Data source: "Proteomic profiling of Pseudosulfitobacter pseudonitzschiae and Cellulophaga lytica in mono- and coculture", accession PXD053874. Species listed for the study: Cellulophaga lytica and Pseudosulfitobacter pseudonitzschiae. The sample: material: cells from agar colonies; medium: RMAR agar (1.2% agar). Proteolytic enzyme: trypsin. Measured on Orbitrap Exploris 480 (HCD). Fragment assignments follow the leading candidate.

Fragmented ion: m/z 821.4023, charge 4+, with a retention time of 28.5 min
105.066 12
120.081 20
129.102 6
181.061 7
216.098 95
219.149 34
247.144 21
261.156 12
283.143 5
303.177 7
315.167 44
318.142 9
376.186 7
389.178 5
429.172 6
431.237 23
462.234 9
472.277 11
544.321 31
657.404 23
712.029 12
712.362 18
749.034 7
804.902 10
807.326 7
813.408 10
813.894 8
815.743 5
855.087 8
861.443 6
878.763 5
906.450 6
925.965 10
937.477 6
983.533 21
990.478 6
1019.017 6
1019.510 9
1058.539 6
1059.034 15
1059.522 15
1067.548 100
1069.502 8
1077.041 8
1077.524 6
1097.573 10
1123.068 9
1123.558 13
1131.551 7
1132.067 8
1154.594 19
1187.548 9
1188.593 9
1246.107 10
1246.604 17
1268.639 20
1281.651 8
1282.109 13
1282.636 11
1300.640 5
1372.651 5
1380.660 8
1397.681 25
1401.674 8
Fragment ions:
- 120.081: Imm-F
- 129.102: y1-18
- 216.098: b2
- 219.149: internal VF-28
- 247.144: internal VF
- 261.156: y2
- 315.167: b3
- 376.186: y3
- 429.172: internal ADNQ
- 462.234: b4
- 712.029: y19^3
- 712.362: y19^3+i
- 804.902: y14^2
- 861.443: y15^2
- 925.965: y16^2
- 1019.017: y18^2
- 1019.510: y18^2+i
- 1058.539: y19-18^2
- 1059.034: y19-17^2
- 1067.548: y19^2
- 1123.068: y20-17^2
- 1188.593: y21^2
- 1246.107: y22^2
- 1246.604: y22^2+i
Top hit: SQVFSTAADNQPSVEIHVLQGERPMANDNK
Assignment confidence: probable
Modifications: none | Monoisotopic mass: 3281.5735 Da | Matched intensity: 53% | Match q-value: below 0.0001 | Protein match: Chaperone protein DnaK (dnaK, F0RAD4) | Organism: Cellulophaga lytica | Observed mass: 3281.580 Da | Order taken from the database: S1-Q2, S5-A8, N10-Q11, S13-V14, H17-N27, N29-K30